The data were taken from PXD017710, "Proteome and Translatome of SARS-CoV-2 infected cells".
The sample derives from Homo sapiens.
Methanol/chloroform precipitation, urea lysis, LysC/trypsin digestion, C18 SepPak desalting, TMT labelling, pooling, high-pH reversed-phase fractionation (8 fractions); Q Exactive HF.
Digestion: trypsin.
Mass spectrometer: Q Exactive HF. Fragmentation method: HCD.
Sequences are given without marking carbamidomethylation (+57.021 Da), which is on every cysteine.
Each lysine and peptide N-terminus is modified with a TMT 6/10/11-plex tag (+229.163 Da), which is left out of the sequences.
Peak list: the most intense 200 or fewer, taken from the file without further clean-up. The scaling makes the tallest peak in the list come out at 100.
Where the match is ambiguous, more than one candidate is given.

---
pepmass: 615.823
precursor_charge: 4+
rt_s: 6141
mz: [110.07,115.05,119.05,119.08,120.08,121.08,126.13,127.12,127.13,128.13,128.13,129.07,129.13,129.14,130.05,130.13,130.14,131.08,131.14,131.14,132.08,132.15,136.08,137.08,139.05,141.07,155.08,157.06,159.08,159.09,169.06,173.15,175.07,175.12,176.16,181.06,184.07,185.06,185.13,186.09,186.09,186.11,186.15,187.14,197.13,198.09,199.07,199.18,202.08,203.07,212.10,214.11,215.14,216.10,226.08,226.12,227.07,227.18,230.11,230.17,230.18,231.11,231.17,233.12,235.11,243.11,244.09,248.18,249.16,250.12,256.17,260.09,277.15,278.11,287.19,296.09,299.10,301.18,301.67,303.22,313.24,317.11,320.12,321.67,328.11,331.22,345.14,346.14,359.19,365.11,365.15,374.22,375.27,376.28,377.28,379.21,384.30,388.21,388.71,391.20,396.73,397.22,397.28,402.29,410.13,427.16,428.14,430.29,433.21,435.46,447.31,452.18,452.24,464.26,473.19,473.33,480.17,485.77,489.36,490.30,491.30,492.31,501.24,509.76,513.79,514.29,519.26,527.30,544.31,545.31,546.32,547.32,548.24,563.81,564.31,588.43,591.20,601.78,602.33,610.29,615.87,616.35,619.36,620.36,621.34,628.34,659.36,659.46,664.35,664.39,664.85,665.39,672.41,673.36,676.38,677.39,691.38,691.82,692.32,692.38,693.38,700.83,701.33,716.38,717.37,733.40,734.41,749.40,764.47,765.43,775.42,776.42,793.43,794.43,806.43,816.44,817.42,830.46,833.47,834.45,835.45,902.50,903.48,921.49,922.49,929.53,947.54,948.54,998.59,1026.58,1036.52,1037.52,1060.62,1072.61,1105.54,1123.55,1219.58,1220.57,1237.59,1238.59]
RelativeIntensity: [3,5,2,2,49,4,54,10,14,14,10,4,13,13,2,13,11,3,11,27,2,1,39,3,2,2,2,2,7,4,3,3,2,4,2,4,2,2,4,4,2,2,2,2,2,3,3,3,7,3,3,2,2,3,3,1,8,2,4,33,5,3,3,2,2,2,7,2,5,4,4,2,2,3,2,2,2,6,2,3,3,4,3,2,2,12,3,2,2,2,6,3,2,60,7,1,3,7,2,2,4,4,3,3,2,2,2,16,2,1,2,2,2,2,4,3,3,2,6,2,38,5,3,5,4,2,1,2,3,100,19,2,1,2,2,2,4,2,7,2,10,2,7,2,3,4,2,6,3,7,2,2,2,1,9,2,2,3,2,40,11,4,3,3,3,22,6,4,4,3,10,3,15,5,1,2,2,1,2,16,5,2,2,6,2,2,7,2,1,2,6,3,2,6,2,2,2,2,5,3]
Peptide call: TVDFTQDSNYLLTGGQDK 99%
Mods: only the fixed ones
Calculated monoisotopic mass: 2459.2586 Da
Bonds covered: 17 of 17
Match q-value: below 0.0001
Protein: Serine-threonine kinase receptor-associated protein (STRAP, Q9Y3F4)
Location: 105-122
Order not shown by the fragments: none
Assignments:
115.05 → internal GG
120.08 → imm F
121.08 → imm F isotope
126.13 → reporter ion
127.12 → reporter ion
127.13 → reporter ion
128.13 → reporter ion
128.13 → reporter ion
129.13 → reporter ion
129.14 → reporter ion
130.13 → reporter ion
130.14 → reporter ion
131.08 → internal TG-CO
131.14 → reporter ion
131.14 → reporter ion
132.15 → reporter ion isotope
136.08 → imm Y
137.08 → imm Y isotope
141.07 → internal TG-H2O
159.08 → internal TG
175.07 → internal DS-CO
184.07 → internal SN-H2O
185.06 → internal DS-H2O
186.09 → internal GQ
187.14 → internal LT-CO
197.13 → internal LT-H2O
198.09 → internal TGG-H2O
199.18 → internal LL-CO
202.08 → internal SN
203.07 → internal DS
212.10 → internal TQ-H2O
215.14 → internal LT
216.10 → internal TGG
227.18 → internal LL
230.11 → internal TQ
230.17 → tag ion
231.17 → tag ion isotope
243.11 → internal GGQ
244.09 → internal QD
249.16 → internal YL-CO
250.12 → internal NY-CO
277.15 → internal YL
278.11 → internal NY
299.10 → internal DSN-H2O
301.18 → y3-H2O 2+
301.67 → y3-NH3 2+
303.22 → a1
317.11 → internal DSN
331.22 → b1
345.14 → internal TQD
346.14 → internal TQD isotope
365.15 → internal SNY
376.28 → y1
377.28 → y1 isotope
391.20 → internal NYL
402.29 → a2
430.29 → b2
480.17 → internal DSNY
491.30 → y2
492.31 → y2 isotope
527.30 → b3-H2O
545.31 → b3
546.32 → b3 isotope
547.32 → b3 2nd isotope
602.33 → y3-NH3
619.36 → y3
620.36 → y3 isotope
659.36 → y4-NH3
664.39 → a4
665.39 → a4 isotope
676.38 → y4
677.39 → y4 isotope
692.38 → b4
693.38 → b4 isotope
716.38 → y5-NH3
733.40 → y5
734.41 → y5 isotope
765.43 → a5
775.42 → b5-H2O
776.42 → b5-H2O isotope
793.43 → b5
794.43 → b5 isotope
816.44 → y6-H2O
817.42 → y6-NH3
834.45 → y6
835.45 → y6 isotope
903.48 → b6-H2O
921.49 → b6
922.49 → b6 isotope
929.53 → y7-H2O
947.54 → y7
948.54 → y7 isotope
1036.52 → b7
1037.52 → b7 isotope
1060.62 → y8
1105.54 → b8-H2O
1123.55 → b8
1219.58 → b9-H2O
1220.57 → b9-NH3
1237.59 → b9
1238.59 → b9 isotope